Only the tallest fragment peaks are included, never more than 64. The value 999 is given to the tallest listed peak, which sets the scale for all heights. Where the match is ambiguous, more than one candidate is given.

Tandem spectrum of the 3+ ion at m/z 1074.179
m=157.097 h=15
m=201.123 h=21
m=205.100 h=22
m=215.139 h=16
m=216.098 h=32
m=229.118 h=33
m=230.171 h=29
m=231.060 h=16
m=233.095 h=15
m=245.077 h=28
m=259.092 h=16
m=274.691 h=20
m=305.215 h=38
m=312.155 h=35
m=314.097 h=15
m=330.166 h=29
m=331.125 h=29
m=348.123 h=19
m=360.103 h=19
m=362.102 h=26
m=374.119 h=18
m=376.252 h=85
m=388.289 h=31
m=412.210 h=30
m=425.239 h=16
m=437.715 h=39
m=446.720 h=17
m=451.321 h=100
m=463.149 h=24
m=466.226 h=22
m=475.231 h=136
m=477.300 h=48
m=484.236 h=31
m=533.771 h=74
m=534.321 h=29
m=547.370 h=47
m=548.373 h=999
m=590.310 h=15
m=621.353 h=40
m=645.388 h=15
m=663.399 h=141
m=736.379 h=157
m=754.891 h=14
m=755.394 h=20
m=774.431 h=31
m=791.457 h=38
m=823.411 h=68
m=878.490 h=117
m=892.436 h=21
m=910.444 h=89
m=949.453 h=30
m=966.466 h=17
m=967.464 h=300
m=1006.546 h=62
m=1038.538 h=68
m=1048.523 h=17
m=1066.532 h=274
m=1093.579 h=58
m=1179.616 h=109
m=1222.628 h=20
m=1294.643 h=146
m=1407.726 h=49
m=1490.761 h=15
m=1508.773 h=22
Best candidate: [+304.2071]-ATGSDSSGVIDLTMDDEESGASQDPK[+304.2071] (0.99)
Modifications: a TMTpro tag on the N-terminus and a TMTpro tag on K26; Calculated monoisotopic mass: 3219.5222 Da; Intensity explained: 87%; Cleavages seen: 21 of 25; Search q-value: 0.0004; From protein: Activating transcription factor 7-interacting protein 1 (ATF7IP, Q6VMQ6); Species: Homo sapiens; Neutral mass: 3219.515 Da
Ion assignments: internal GV = 157.10, internal ID-28 = 201.12, internal TM-28 = 205.10, internal LT = 215.14, internal SQ = 216.10, internal ID = 229.12, internal DD = 231.06, internal TM = 233.10, internal DE = 245.08, internal EE = 259.09, y2^2 = 274.69, cleaved tag = 305.22, internal DLT-18 = 312.16, internal DLT = 330.17, internal SQD = 331.13, internal TMD = 348.12, internal DDE = 360.10, internal MDD = 362.10, internal DEE = 374.12, b1 = 376.25, y1 = 451.32, internal TMDD = 463.15, b2 = 477.30, b3 = 534.32, y2 = 548.37, b4 = 621.35, y3-18 = 645.39, y3 = 663.40, b5 = 736.38, y4-17 = 774.43, y4 = 791.46, b6 = 823.41, y5 = 878.49, b7-18 = 892.44, b7 = 910.44, b8-18 = 949.45, b8 = 967.46, y7 = 1006.55, a9 = 1038.54, b9-18 = 1048.52, b9 = 1066.53, y8 = 1093.58, b10 = 1179.62, y9 = 1222.63, b11 = 1294.64, b12 = 1407.73, b13-18 = 1490.76, b13 = 1508.77

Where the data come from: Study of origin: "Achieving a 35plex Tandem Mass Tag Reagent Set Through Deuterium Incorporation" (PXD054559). The sample material stems from Homo sapiens. The sample: material: cells. Digestion: trypsin. Method used for fragmentation: HCD.